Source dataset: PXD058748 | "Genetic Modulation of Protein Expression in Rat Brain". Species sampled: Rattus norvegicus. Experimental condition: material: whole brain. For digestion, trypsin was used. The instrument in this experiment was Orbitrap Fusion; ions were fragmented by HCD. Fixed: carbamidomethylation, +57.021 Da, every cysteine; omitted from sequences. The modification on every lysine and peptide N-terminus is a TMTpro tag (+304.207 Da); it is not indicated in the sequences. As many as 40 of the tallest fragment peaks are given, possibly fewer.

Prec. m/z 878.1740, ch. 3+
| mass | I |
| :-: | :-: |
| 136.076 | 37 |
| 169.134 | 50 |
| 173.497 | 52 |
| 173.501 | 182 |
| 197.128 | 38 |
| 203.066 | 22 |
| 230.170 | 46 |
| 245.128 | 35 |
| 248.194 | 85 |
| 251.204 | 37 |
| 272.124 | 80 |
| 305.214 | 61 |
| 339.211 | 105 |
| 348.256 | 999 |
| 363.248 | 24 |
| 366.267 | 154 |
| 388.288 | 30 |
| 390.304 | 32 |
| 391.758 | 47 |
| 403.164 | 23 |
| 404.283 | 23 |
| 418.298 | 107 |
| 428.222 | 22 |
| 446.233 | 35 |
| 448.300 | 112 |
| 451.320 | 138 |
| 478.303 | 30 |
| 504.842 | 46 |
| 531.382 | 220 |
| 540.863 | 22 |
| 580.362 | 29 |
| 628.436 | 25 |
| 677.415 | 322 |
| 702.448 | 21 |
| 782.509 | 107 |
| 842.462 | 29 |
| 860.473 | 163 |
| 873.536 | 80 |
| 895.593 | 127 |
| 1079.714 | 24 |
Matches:
1) ILPPGLLAYLDSSDPVPEK (prob. 99%)
Modifications: only the fixed ones
Chemical formula: C110[13C]14H200N22[15N]4O35
Calculated mass: 2631.5021 Da
Precursor error: -0.7 ppm
From protein: DnaJ heat shock protein family (Hsp40) member C13 (Dnajc13, A0A8I6AFJ7)
Residues the ladder does not order: P4-G5, L7-A8, Y9-D14, P15-V16
Identified fragments:
136.076	imm(Y)
305.214	whole tag
339.211	y3(2+)
390.304	a1
418.298	b1
451.320	y1
478.303	PPGLL internal
531.382	b2
580.362	y2
628.436	b3
677.415	y3
782.509	b5
873.536	y5
895.593	b6
1079.714	b8